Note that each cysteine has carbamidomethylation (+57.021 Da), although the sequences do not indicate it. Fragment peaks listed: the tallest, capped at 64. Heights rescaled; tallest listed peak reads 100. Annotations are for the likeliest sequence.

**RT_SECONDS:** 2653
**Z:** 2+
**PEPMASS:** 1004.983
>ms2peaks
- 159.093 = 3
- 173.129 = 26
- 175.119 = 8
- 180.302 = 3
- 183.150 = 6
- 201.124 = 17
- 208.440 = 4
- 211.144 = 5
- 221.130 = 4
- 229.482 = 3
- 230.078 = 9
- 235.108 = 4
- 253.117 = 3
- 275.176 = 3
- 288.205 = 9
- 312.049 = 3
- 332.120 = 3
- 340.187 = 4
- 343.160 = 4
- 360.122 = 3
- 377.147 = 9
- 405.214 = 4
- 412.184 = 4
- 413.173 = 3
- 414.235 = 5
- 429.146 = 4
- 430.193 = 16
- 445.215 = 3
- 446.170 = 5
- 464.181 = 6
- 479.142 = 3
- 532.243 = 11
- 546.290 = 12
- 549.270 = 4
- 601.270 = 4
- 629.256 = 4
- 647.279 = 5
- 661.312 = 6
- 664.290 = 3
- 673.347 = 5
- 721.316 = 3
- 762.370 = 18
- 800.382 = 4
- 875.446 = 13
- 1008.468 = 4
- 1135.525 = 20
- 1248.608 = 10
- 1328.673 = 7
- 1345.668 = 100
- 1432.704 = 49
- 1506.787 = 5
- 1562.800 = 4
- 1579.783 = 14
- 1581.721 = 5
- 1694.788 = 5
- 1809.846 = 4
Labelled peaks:
173.129: a2
175.119: y1
183.150: int. PL-CO
201.124: b2
211.144: int. PL
230.078: int. ND
235.108: int. FS
288.205: y2
340.187: int. PLE
343.160: int. LND
377.147: int. NDF
412.184: b4-H2O
413.173: b4-NH3
430.193: b4
464.181: int. NDFS
546.290: y4
647.279: b6-NH3
661.312: y5
664.290: b6
673.347: y11^2
762.370: y6
875.446: y7
1135.525: y9
1248.608: y10
1345.668: y11
1432.704: y12
1579.783: y13
1694.788: y14
Candidate: SLNDFSPLEMLTDEEIR - secure
Elemental formula: C86H137N21O32S
Monoisotopic mass: 2007.9459 Da
Intensity explained: 77%
Bond coverage: 13 of 16
Measured neutral mass: 2007.951 Da
Order not fixed by the main ion series: S1-L2, E9-M10

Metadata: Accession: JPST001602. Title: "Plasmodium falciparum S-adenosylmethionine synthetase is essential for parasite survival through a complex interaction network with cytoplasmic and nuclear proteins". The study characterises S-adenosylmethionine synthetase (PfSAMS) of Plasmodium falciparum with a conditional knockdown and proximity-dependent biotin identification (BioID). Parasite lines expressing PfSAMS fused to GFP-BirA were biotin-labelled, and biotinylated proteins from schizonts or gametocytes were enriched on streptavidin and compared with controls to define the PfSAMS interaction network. Recorded for this sample: organism: Plasmodium falciparum; strain: NF54; extract: streptavidin pull-down of biotinylated proteins; method: nanoLC-MS/MS Orbitrap Exploris 480 DDA positive mode. Proteolytic enzyme: trypsin. Fragmentation by HCD.